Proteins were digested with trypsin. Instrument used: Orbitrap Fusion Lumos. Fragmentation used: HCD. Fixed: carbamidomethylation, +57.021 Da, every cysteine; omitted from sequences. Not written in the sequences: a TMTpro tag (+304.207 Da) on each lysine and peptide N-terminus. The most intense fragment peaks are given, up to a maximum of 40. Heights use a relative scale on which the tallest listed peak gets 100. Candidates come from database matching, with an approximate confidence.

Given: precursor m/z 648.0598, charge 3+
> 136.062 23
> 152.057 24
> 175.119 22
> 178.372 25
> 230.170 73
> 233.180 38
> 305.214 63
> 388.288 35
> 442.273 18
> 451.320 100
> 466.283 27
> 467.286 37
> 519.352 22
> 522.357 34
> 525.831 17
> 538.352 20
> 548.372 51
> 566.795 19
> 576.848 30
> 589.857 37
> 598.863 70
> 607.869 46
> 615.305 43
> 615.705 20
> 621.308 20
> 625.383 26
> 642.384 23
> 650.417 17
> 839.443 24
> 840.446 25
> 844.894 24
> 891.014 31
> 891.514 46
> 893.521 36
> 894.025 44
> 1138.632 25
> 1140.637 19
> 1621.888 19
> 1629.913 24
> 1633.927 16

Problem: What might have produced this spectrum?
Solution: KGQGAQNQAK [99%]

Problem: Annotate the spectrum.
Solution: y1 = 451.320, whole tag = 305.214, b6++ = 589.857, y2 = 522.357, prec-NH3+++ = 642.384, y3 = 650.417, b5++ = 525.831

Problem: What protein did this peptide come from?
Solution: Ribosome-binding protein 1 (Rrbp1, Q99PL5), residues 200 to 209.

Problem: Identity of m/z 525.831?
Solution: m/z 525.831 corresponds to b5++, i.e. the first 5 residues (KGQGA), charge 2+.

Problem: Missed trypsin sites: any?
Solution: Cleavage was missed after K1, for a total of 1.

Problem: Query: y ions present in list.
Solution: y1, y2 and y3.